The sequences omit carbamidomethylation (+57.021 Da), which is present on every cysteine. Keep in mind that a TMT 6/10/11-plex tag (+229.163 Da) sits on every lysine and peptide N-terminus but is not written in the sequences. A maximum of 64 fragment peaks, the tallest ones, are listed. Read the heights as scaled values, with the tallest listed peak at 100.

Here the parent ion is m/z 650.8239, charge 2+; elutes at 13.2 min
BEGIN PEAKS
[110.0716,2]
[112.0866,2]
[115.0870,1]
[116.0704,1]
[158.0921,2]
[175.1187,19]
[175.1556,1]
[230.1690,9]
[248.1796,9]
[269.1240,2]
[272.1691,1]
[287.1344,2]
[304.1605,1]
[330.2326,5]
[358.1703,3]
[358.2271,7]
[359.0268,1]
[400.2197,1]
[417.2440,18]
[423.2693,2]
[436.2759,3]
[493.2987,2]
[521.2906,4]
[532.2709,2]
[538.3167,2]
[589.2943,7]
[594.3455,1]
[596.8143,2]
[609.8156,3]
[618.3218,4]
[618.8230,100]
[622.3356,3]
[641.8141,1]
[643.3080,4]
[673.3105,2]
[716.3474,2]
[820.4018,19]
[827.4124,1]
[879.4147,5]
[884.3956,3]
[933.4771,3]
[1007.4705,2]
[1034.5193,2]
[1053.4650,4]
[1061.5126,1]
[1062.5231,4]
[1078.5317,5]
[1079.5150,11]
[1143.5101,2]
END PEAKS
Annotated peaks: 175.12 y1+ | 304.16 y2+ | 417.24 y3+ | 532.27 y4+ | 358.23 b1+ | 521.29 b2+ | 622.34 b3+ | 884.40 b5+ | 158.09 y1-NH3+ | 287.13 y2-NH3+ | 400.22 y3-NH3+ | 879.41 y7-CH4SO+ | 820.40 b5-CH4SO+ | 1062.52 b7-CH4SO+ | 330.23 a1+ | 493.30 a2+ | 594.35 a3+ | 618.82 precursor-CH4SO++ | 641.81 precursor-H2O++ | 112.09 R-NH3 immonium | 230.17 tag ion
Rank 1: QYTM[+15.9949]DLER
Posterior probability: 0.99
PTMs: oxidation on M4
Chemical formula: C52[13C]4H90N13[15N]O19S
Theoretical neutral mass: 1299.6332 Da
Share of listed intensity explained: 72%
Cleavages seen: 7 of 7
Species: Gallus gallus

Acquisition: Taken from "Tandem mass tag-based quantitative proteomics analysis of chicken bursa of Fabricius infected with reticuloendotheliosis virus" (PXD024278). The sample is from Gallus gallus. Proteolysis: trypsin. The peptide ions were fragmented by HCD; the mass spectrometer was Q Exactive Plus.